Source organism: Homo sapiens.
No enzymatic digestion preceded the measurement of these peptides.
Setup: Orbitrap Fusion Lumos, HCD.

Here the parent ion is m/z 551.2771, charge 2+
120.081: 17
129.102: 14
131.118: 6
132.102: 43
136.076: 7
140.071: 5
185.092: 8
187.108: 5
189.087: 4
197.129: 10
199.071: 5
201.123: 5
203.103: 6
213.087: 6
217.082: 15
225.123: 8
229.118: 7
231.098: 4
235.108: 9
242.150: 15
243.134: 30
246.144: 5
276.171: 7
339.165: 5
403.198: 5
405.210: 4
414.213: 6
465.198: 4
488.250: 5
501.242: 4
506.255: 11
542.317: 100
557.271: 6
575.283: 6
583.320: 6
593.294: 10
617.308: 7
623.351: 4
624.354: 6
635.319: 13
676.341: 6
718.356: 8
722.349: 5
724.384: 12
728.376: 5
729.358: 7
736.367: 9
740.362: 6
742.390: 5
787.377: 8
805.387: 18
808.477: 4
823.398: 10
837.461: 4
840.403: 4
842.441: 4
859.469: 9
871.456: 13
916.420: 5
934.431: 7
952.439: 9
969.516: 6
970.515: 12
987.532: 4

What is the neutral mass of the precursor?
1100.540 Da, found by subtracting 1.00728 from the m/z and multiplying the difference by 2.

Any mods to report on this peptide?
No, none.

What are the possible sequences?
ETFKFTSEL
Reliability: high, 99%

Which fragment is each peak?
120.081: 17 Imm-F
129.102: 14 ?
131.118: 6 ?
132.102: 43 y1+
136.076: 7 ?
140.071: 5 ?
185.092: 8 ?
187.108: 5 ?
189.087: 4 ?
197.129: 10 ?
199.071: 5 ?
201.123: 5 ?
203.103: 6 a2+
213.087: 6 b2-H2O+
217.082: 15 ?
225.123: 8 ?
229.118: 7 ?
231.098: 4 b2+
235.108: 9 ?
242.150: 15 ?
243.134: 30 y2-H2O+
246.144: 5 ?
276.171: 7 ?
339.165: 5 ?
403.198: 5 ?
405.210: 4 ?
414.213: 6 ?
465.198: 4 internal FTSE
488.250: 5 b4-H2O+
501.242: 4 ?
506.255: 11 ?
542.317: 100 ?
557.271: 6 ?
575.283: 6 ?
583.320: 6 ?
593.294: 10 ?
617.308: 7 ?
623.351: 4 ?
624.354: 6 ?
635.319: 13 b5-H2O+
676.341: 6 ?
718.356: 8 ?
722.349: 5 ?
724.384: 12 y6+
728.376: 5 ?
729.358: 7 ?
736.367: 9 b6-H2O+
740.362: 6 ?
742.390: 5 ?
787.377: 8 ?
805.387: 18 ?
808.477: 4 ?
823.398: 10 b7-H2O+
837.461: 4 ?
840.403: 4 ?
842.441: 4 ?
859.469: 9 ?
871.456: 13 y7+
916.420: 5 ?
934.431: 7 ?
952.439: 9 b8-H2O+
969.516: 6 ?
970.515: 12 ?
987.532: 4 ?